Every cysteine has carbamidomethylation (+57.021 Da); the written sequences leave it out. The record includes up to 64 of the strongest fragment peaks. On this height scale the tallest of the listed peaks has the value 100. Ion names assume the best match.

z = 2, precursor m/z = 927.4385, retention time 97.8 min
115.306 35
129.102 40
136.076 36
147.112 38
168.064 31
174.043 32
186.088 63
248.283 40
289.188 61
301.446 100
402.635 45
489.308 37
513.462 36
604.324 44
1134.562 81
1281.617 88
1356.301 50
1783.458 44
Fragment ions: 147.112 = y(1) +K | 289.188 = y(3) +AA | 489.308 = y(5) +TV | 604.324 = y(6) +D | 1134.562 = y(11) | 1281.617 = y(12) +F | 186.088 = b(2) +GQ | 129.102 = y(1)-H2O
Likeliest peptide: GQNSWFDSTQVDTVAAK, probability 90%
Mods: none
Precursor error: +1.8 ppm
Share of listed intensity explained: 50%
Bonds covered: 7 of 16
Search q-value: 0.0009
Residues whose order the peaks leave open: G1-Q2, N3-W5, D7-V11, T13-V14

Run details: Source species: Sus scrofa domesticus. Protein cleavage by trypsin. Instrument: Q Exactive HF (fragmentation by HCD).